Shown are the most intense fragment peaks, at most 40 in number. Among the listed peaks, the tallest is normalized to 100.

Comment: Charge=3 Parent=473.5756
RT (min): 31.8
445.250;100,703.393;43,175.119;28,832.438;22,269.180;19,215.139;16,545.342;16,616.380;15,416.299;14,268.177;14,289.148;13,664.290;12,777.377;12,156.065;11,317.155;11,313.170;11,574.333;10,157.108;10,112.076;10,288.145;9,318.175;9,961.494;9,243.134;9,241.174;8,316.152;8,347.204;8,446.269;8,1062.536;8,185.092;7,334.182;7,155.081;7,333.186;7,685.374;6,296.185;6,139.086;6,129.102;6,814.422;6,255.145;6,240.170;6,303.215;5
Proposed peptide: PGTTTEESAELKR [60%]; alternatively PGTTTEESAEIKR [35%]
The sequence fits with Ile and with Leu.
Identified fragments (first sequence): 175.119 -> y1, 832.438 -> y7, 545.342 -> y4, 616.380 -> y5, 416.299 -> y3, 157.108 -> y1-H2O, 961.494 -> y8, 1062.536 -> y9, 155.081 -> b2, 303.215 -> y2

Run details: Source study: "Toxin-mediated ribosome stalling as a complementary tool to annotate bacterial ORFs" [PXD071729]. The sample was taken from Mycobacterium tuberculosis H37Rv. Protein cleavage by trypsin. Acquisition was done on Orbitrap Eclipse.